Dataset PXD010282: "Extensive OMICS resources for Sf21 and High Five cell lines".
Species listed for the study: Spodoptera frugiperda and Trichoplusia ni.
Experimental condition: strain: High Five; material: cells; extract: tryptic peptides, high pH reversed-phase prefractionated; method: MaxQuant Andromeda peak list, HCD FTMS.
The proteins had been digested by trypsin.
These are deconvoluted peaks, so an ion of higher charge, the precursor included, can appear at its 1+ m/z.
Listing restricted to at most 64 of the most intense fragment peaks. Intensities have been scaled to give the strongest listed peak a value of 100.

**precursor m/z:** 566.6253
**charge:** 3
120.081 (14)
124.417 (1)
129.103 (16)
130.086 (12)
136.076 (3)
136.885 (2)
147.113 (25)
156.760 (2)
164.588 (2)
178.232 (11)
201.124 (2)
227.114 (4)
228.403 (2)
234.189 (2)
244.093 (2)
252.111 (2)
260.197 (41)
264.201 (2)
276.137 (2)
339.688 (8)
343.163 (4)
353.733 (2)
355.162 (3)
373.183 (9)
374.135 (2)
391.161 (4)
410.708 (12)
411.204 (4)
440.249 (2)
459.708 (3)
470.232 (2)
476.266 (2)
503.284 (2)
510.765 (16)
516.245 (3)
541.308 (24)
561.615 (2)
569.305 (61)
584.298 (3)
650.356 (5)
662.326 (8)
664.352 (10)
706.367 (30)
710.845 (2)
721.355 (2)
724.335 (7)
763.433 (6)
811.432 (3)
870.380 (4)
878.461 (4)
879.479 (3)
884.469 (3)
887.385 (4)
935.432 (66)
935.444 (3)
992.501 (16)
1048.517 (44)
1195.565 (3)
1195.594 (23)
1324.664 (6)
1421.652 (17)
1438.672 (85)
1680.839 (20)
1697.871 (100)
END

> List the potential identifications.
SREPVHNDLFQDIK (confident, 99%)

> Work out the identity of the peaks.
imm. F (120.08); y1-H2O (129.10); y1-NH3 (130.09); y1 (147.11); b2-NH3 (227.11); QD internal (244.09); HN internal (252.11); y2 (260.20); FQ internal (276.14); NDL internal (343.16); b3 (373.18); FQD internal (391.16); b7^2 (410.71); b8-NH3^2 (459.71); b4 (470.23); y4 (503.28); b9-NH3^2 (516.25); a5 (541.31); b5 (569.31); y5 (650.36); b11^2 (662.33); b6 (706.37); y6 (763.43); y7 (878.46); b8 (935.43); y8 (992.50); b9 (1048.52); b10 (1195.59); b12-NH3 (1421.65); b12 (1438.67); prec (1697.87)

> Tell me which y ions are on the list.
y1, y2, y4, y5, y6, y7 and y8.

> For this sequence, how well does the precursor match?
The theoretical value, m/z 566.6250, yields a relative error of +0.5 ppm.

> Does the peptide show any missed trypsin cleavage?
1 (after R2).

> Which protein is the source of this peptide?
Centrosome-associated zinc finger protein CP190 (LOC113503303, A0A7E5WJU0, Trichoplusia ni), residues 701 to 714.